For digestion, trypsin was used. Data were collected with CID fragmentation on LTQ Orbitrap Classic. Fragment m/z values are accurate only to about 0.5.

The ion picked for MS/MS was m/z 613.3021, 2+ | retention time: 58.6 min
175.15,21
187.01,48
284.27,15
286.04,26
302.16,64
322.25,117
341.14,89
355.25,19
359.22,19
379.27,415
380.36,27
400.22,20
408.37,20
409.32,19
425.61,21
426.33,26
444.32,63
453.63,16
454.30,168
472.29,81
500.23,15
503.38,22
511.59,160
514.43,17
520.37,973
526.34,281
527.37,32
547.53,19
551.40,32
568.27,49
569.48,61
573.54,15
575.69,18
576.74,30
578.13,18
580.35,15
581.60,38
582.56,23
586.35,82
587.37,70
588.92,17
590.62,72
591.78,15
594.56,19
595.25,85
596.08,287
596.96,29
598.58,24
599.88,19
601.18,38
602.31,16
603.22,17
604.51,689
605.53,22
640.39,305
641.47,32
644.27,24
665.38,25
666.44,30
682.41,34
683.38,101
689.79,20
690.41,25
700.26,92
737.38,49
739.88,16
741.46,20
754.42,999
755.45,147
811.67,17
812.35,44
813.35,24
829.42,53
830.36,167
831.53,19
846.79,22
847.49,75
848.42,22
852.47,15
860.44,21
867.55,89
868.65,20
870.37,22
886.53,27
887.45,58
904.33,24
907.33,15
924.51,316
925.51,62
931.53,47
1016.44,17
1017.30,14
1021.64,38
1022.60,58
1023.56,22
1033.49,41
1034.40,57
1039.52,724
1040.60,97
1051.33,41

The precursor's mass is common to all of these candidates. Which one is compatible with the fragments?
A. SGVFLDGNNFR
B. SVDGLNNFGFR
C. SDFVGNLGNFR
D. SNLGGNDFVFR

B
Match counts for b and y ions: 5 for A, 20 for B, 6 for C and 7 for D.

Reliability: 0.99
Identified fragments: [(754.42, "y6+"), (520.37, "y9++"), (1039.52, "y9+"), (604.51, "prec-H2O++"), (379.27, "y3+"), (924.51, "y8+"), (640.39, "y5+"), (526.34, "y4+"), (454.30, "b5-H2O+"), (830.36, "b8-NH3+"), (755.45, "y6+ isotope"), (322.25, "y2+"), (683.38, "b7-NH3+"), (1040.60, "y9+ isotope"), (700.26, "b7+"), (867.55, "y7+"), (341.14, "b4-H2O+"), (586.35, "b6+"), (472.29, "b5+"), (847.49, "b8+"), (302.16, "b3+"), (444.32, "a5+"), (925.51, "y8+ isotope"), (887.45, "b9-NH3+"), (1022.60, "y9-NH3+"), (829.42, "b8-H2O+"), (568.27, "b6-H2O+"), (737.38, "y6-NH3+"), (1033.49, "b10-H2O+"), (1021.64, "y9-H2O+"), (682.41, "b7-H2O+"), (641.47, "y5+ isotope"), (527.37, "y4+ isotope"), (886.53, "b9-H2O+"), (380.36, "y3+ isotope"), (848.42, "b8+ isotope"), (175.15, "y1+"), (868.65, "y7+ isotope"), (831.53, "b8-NH3+ isotope")]